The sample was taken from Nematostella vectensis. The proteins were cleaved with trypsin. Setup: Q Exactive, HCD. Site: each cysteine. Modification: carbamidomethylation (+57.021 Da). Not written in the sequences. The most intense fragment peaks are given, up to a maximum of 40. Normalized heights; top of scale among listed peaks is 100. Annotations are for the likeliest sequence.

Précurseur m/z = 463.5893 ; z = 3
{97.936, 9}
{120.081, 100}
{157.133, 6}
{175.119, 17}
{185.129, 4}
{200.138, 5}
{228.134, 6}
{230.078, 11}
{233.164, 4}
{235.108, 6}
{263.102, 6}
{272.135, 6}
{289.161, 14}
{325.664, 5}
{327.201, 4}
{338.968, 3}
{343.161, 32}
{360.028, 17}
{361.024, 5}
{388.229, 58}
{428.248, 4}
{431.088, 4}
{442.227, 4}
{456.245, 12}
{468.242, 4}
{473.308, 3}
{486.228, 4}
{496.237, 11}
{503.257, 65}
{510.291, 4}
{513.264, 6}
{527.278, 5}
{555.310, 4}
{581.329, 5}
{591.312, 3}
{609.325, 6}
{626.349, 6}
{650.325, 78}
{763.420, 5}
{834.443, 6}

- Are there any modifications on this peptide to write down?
  Modifications to report: none.

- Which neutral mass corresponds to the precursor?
  The value is 1387.746 Da, the product of (m/z − 1.00728) and 3.

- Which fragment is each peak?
  y1 175.12, y2 289.16, y3 388.23, y4 503.26, y5 650.33, y5^2 325.66, y6 763.42, y7 834.44, b3 343.16, b4 456.25, b5 555.31, b6 626.35, y2-17 272.14, y4-17 486.23, b6-17 609.33, a4 428.25, internal-AI-28 157.13, internal-AI 185.13, internal-NL-28 200.14, internal-NL 228.13, internal-DN 230.08, internal-FD-28 235.11, internal-FD 263.10, internal-NLV 327.20, internal-DNLV 442.23, F immonium 120.08

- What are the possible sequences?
  - LDNLVAIFDVNR - 0.99

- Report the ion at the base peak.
  For m/z 120.081, the assignment is F immonium: the immonium ion of phenylalanine.

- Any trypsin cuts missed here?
  No site was missed.

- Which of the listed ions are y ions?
  y1, y2, y3, y4, y5, y6 and y7.

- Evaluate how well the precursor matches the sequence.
  Calculated m/z: 463.5893; error: +0.1 ppm.